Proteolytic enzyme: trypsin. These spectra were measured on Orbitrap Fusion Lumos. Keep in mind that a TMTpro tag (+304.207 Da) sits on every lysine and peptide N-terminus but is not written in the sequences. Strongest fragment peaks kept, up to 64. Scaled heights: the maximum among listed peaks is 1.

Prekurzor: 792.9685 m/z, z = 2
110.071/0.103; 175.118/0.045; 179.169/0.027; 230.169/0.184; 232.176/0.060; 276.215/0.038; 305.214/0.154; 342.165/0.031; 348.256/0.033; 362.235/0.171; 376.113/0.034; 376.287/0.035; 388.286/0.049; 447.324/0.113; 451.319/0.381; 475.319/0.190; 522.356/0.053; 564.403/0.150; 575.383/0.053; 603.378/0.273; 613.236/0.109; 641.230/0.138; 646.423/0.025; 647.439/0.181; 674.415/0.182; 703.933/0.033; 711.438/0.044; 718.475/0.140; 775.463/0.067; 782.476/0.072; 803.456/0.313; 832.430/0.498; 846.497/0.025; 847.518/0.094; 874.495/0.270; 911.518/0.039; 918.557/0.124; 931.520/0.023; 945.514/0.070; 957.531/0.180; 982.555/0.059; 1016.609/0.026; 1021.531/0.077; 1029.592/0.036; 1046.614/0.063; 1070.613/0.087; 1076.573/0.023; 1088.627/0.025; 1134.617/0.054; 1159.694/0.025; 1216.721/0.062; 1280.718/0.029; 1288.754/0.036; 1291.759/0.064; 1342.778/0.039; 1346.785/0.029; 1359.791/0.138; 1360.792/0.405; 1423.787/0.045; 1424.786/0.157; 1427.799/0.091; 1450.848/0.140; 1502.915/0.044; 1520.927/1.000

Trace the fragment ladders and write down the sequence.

Precursor neutral mass is 1583.922 Da (m/z 792.9685, charge state 2+).

Take water plus a proton (19.018) as the start and read the y series from the C-terminus:
y1 451.319: +432.301 = K(+304.21)
y2 564.403: +113.084 = L/I
y3 711.438: +147.035 = M(+15.99)
y4 782.476: +71.038 = A
y5 911.518: +129.042 = E
y6 982.555: +71.037 = A
How far from the last y ion to MH+? 602.37 = an unresolved gap

b series, N-terminal end first, starting from the mass of a proton (1.007):
b1 362.235: +361.228 = G with the terminal +304.21
b2 475.319: +113.084 = L/I
b3 603.378: +128.059 = Q
b4 674.415: +71.037 = A
b5 803.456: +129.041 = E
b6 874.495: +71.039 = A
b7 1021.531: +147.036 = M(+15.99)
b8 1134.617: +113.086 = L/I
Whole peptide (MH+, less water) minus the last b ion: 432.30 = K(+304.21)

We match the spectrum to GLQAEAM[Oxidation]LK, calculated mass 1583.920 Da. The masses do not tell L from I, so that choice is not read from the ladders.

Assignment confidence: 0.99
Peaks accounted for:
305.214  whole tag
362.235  b1
447.324  a2
451.319  y1
475.319  b2
564.403  y2
575.383  a3
603.378  b3
646.423  a4
647.439  y3-CH4SO
674.415  b4
711.438  y3
718.475  y4-CH4SO
775.463  a5
782.476  y4
803.456  b5
846.497  a6
847.518  y5-CH4SO
874.495  b6
911.518  y5
918.557  y6-CH4SO
957.531  b7-CH4SO
982.555  y6
1021.531  b7
1046.614  y7-CH4SO
1070.613  b8-CH4SO
1134.617  b8
1159.694  y8-CH4SO